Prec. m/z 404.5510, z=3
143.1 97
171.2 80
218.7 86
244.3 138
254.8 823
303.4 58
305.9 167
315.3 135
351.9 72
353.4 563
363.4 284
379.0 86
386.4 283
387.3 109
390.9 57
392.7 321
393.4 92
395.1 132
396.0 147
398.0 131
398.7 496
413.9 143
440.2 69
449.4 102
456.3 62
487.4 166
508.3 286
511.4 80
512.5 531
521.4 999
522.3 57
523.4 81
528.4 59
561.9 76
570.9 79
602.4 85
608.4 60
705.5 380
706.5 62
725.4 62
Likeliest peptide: AVREPGDTAAPK, high, 99%
Modifications: none
Chemical formula: C51H86N16O18
Theoretical neutral mass: 1210.6306 Da
Observed mass: 1210.631 Da
Residues the ladder does not order: R3-E4, P5-G6, P11-K12
Marked peaks: 521.4 = y10(2+) | 512.5 = y10-H2O(2+) | 398.7 = prec-H2O(3+) | 363.4 = b7(2+) | 386.4 = y4 | 305.9 = b6(2+) | 487.4 = y5 | 413.9 = b8(2+) | 244.3 = y2 | 315.3 = y3 | 449.4 = b9(2+) | 143.1 = a2 | 379.0 = y8(2+) | 602.4 = y6 | 171.2 = b2 | 570.9 = y11(2+) | 561.9 = y11-H2O(2+) | 456.3 = b4 | 725.4 = b7

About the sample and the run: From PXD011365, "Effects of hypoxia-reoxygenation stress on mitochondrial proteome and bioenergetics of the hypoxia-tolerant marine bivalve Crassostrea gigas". Species of origin: Magallana gigas. Experimental condition: material: gill mitochondria; extract: phosphoprotein-enriched mitochondrial proteins. The proteins were cleaved with trypsin. MS2 resolution: low (0.5 m/z tolerance).